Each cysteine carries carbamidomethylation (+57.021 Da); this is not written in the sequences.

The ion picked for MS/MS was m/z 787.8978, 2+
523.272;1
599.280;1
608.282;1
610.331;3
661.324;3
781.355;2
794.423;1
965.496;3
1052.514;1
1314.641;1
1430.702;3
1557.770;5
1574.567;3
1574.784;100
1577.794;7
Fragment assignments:
precursor	1574.784
y5	610.331
b9	965.496
y11++	661.324
b7	781.355
y9++	523.272
y7	794.423
b11++	608.282
b10	1052.514
b12	1314.641
b11-H2O++	599.280
Top candidate: GPVEFNHAISYVNK
How sure: 90%
Other contenders: none
Molecular formula: C72H107N19O21 | Intensity explained: 87% | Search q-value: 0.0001 | Protein: Histone deacetylase interacting domain-containing protein (PDIGIT_LOCUS4521, A0A9W4XSS8) | Species: Periconia digitata | Neutral mass: 1573.781 Da | Residues the ladder does not order: G1-V3, E4-F5, N6-H7, A8-I9, N13-K14

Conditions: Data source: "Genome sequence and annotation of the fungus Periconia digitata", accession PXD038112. The specimen is from Periconia digitata. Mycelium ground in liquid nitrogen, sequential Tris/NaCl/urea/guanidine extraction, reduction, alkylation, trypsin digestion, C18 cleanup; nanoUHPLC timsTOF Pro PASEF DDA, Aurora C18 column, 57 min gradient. Conditions of this sample: strain: Y3 (CNCM I-4278); material: mycelium. Protein digestion was performed with trypsin. Spectra were acquired on timsTOF Pro.